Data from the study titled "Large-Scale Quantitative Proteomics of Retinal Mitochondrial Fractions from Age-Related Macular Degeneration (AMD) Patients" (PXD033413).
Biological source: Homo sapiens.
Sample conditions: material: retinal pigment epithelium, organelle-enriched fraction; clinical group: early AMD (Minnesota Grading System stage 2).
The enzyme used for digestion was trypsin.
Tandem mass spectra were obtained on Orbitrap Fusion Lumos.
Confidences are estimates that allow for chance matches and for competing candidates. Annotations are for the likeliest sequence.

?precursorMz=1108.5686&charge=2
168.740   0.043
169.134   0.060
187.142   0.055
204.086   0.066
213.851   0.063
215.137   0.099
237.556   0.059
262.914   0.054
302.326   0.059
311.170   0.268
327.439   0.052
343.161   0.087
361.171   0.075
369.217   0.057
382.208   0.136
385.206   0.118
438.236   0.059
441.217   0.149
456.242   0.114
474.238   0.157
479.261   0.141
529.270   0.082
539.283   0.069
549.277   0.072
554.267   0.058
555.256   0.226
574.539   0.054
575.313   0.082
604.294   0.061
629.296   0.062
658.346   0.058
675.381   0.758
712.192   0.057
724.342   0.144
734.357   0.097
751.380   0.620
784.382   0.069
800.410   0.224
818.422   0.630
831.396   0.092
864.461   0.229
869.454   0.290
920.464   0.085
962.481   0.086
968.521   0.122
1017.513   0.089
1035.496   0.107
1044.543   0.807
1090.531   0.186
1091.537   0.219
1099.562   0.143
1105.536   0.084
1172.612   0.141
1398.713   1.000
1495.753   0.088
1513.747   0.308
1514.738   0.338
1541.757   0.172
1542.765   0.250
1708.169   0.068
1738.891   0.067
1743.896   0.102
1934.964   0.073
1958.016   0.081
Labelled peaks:
479.261,y4
675.381,y6
869.454,y8
968.521,y9
1172.612,y11
1398.713,y13
1513.747,y14
215.137,b2
575.313,b6
818.422,b8
1541.757,b15
658.346,y6-NH3
1495.753,y14-H2O
385.206,b4-H2O
456.242,b5-H2O
800.410,b8-H2O
187.142,a2
1099.562,p-H2O++
311.170,internal-PVN
361.171,internal-TSTA
382.208,internal-PVNA
1514.738,y14 isotope
1542.765,b15 isotope
Sequence: LTSTATKDPEGFVGHPVNAFK 90%
Modifications: none
Calculated monoisotopic mass: 2215.1273 Da
Precursor error: -2.1 ppm
Explained intensity: 53%
Bond coverage: 9 of 20
From protein: Prolyl 4-hydroxylase subunit alpha-1 (P4HA1, P13674)
Organism: Homo sapiens
Neutral mass: 2215.123 Da